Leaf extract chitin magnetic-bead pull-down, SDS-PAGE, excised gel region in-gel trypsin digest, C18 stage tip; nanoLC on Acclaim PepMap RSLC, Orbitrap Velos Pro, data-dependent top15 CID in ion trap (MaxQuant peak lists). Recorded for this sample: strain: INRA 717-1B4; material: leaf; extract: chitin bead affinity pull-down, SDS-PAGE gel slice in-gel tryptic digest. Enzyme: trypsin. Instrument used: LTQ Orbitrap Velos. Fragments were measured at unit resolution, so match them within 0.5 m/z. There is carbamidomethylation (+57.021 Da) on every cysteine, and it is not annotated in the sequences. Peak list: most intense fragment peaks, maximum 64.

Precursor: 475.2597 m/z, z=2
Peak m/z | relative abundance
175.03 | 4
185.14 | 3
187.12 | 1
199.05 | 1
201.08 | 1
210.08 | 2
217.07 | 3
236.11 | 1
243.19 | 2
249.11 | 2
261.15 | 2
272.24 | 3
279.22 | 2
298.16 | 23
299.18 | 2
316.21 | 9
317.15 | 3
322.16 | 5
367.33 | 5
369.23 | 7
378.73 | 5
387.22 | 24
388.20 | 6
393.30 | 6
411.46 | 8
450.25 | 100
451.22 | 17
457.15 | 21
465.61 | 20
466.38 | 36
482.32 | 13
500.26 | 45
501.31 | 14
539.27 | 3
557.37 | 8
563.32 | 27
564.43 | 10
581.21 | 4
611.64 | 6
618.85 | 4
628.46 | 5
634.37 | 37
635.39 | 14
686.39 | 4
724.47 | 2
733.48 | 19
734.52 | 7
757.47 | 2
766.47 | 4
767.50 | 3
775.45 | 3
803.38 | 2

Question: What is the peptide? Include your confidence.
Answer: DTVAIGAFR
ID confidence: confident

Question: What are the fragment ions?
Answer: y4 450.25 | b5 500.26 | y6 634.37 | parent-H2O^2 466.38 | y5 563.32 | b4 387.22 | b3-H2O 298.16 | y7 733.48 | y4 isotope 451.22 | y6 isotope 635.39 | b5 isotope 501.31 | b5-H2O 482.32 | y5 isotope 564.43 | b3 316.21 | b6 557.37 | y7 isotope 734.52 | b4-H2O 369.23 | y3 393.30 | b4 isotope 388.20 | b7 628.46 | y7^2 367.33 | y2 322.16 | y1 175.03 | b8 775.45 | b6-H2O 539.27 | b2 217.07